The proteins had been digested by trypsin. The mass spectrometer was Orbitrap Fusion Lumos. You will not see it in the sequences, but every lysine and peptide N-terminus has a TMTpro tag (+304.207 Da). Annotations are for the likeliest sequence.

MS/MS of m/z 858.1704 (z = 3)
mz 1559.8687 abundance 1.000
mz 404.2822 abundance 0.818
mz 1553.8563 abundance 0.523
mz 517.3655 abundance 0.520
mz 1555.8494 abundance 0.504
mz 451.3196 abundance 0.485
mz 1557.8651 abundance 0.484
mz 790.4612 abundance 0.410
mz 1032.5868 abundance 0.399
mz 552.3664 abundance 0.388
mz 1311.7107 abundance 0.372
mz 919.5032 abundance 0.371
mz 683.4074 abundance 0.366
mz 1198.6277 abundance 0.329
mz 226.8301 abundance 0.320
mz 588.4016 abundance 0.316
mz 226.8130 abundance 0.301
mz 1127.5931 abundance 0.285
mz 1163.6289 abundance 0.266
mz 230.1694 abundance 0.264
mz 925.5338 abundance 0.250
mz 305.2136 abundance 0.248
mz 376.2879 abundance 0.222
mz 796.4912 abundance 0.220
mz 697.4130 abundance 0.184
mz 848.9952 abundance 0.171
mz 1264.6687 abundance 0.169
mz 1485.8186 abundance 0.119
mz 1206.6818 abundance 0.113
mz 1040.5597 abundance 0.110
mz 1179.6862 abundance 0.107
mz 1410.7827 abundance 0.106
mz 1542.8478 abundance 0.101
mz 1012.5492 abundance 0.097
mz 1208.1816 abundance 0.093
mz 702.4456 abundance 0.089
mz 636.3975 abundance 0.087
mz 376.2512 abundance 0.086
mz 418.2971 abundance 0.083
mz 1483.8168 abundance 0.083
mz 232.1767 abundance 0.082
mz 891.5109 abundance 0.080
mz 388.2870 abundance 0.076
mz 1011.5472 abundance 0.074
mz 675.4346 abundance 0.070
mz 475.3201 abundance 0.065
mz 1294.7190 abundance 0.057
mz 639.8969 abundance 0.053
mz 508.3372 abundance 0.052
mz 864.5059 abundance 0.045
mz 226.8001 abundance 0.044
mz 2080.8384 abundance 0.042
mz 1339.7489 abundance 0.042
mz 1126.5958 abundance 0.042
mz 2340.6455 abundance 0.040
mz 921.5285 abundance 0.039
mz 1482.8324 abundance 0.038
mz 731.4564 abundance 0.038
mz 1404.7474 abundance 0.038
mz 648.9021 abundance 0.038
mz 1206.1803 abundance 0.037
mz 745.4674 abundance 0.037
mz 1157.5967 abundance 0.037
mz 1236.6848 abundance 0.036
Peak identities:
305.2136 → intact tag
418.2971 → b(1)
451.3196 → y(1)
508.3372 → y(2)
517.3655 → b(2)
636.3975 → y(4)
639.8969 → b(6)++
697.4130 → b(7)++
731.4564 → b(4)
864.5059 → y(6)
921.5285 → y(12)++
1179.6862 → y(9)
1294.7190 → y(10)
Best match: IVVDKDN[Deamidated]TTIIDGAGK
Reliability: 0.90
PTMs: deamidation on N7 | Chemical formula: C95[13C]21H197N21[15N]6O36 | Theoretical neutral mass: 2571.4941 Da | Matched intensity: 16% | Backbone bonds with an ion: 9 of 15 | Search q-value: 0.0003 | Measured neutral mass: 2571.489 Da | Order not fixed by the main ion series: V3-D4, K5-D6, T8-I10, I11-D12, G13-A14